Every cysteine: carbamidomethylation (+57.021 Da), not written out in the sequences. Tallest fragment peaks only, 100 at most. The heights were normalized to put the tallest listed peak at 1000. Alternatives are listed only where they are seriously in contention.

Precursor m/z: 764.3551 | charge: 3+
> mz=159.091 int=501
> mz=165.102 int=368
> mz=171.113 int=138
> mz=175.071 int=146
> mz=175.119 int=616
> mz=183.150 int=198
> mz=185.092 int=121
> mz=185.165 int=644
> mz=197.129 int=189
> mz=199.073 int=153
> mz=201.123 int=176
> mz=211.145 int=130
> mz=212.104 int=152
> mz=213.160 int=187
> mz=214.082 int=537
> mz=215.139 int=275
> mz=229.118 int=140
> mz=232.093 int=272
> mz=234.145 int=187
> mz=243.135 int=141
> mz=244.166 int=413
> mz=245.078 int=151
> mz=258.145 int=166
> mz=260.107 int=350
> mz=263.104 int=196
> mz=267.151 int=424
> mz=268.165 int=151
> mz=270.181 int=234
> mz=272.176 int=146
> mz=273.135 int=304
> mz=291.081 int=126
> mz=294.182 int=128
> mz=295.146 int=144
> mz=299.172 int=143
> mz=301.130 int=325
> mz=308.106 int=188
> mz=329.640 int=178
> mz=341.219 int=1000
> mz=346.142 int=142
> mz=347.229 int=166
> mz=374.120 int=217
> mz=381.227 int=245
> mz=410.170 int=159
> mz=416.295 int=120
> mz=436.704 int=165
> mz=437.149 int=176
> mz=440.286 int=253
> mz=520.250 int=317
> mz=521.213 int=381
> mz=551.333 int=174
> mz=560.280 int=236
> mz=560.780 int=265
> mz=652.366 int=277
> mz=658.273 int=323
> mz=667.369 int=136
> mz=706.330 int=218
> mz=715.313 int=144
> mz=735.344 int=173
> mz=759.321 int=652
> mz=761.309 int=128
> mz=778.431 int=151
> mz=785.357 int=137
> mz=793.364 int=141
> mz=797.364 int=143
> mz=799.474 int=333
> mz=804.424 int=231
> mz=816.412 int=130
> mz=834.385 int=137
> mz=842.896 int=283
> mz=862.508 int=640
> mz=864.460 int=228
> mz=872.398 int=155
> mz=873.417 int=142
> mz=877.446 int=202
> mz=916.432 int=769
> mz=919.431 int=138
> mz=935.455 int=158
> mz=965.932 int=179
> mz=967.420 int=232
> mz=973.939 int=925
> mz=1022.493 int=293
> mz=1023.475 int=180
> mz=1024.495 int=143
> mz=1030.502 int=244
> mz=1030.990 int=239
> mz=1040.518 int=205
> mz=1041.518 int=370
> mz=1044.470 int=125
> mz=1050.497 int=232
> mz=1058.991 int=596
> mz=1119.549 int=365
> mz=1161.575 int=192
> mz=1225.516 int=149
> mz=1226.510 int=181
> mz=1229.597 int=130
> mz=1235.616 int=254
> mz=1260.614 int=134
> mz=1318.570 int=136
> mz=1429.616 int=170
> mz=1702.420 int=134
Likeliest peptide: SSGLDFVRPNWCITHCADR (prob. 99%)
Elemental formula: C97H147N31O30S2 | Precursor error: +2.8 ppm | Bond coverage: 14 of 18 | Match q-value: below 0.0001 | Observed mass: 2290.043 Da | Stretches of unproven order: P9-C12, A17-D18
Fragment assignments: 175.12 = y1 +R | 521.21 = y4 +CAD | 658.27 = y5 +H | 329.64 = y5²⁺ | 759.32 = y6 +T | 872.40 = y7 +I | 436.70 = y7²⁺ | 1429.62 = y11 | 715.31 = y11²⁺ | 793.36 = y12²⁺ +R | 842.90 = y13²⁺ +V | 916.43 = y14²⁺ +F | 973.94 = y15²⁺ +D | 1030.50 = y16²⁺ +L | 1058.99 = y17²⁺ +G | 735.34 = y18³⁺ +S | 175.07 = b2 +SS | 232.09 = b3 +G | 706.33 = b7 | 965.93 = b16²⁺ | 834.39 = y13-NH3²⁺ | 1050.50 = y17-NH3²⁺ | 214.08 = b3-H2O | 258.15 = internal-SGL | 159.09 = imm(W)
Probably co-isolated: VIGIQEYDCAVYNPDGIHPK (3+), giving 213.16 = b2 | 244.17 = y2 | 270.18 = b3 | 381.23 = y3 | 551.33 = y5 | 1040.52 = y9

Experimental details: Protease: trypsin. The method of fragmentation was HCD.